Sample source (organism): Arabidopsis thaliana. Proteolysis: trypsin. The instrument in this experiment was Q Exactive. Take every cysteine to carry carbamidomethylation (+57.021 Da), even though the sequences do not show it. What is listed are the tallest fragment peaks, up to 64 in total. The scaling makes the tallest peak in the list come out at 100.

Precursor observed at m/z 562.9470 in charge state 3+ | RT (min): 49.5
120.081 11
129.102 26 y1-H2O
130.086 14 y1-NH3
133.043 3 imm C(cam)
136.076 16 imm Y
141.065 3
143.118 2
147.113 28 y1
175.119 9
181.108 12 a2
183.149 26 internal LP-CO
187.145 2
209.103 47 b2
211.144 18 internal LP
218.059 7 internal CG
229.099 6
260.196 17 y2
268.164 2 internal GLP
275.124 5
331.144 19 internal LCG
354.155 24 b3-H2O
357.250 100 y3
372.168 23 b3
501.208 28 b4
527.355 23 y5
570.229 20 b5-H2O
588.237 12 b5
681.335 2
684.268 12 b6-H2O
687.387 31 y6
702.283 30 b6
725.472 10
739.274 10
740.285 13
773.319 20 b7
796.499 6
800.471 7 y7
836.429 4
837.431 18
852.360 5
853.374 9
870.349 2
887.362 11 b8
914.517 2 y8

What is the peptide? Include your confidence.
{"HAYESNANLCGLPLK": "very high, 99%"}

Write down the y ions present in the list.
y1, y2, y3, y5, y6, y7 and y8.

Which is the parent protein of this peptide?
Protein kinase domain-containing protein (C24_LOCUS25209, A0A5S9YDP3), residues 565 to 579 (not unique: other genes encoding it, 4).

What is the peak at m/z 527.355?
The peak at m/z 527.355 is assigned to y5, which represents the last 5 residues (GLPLK), charge 1+.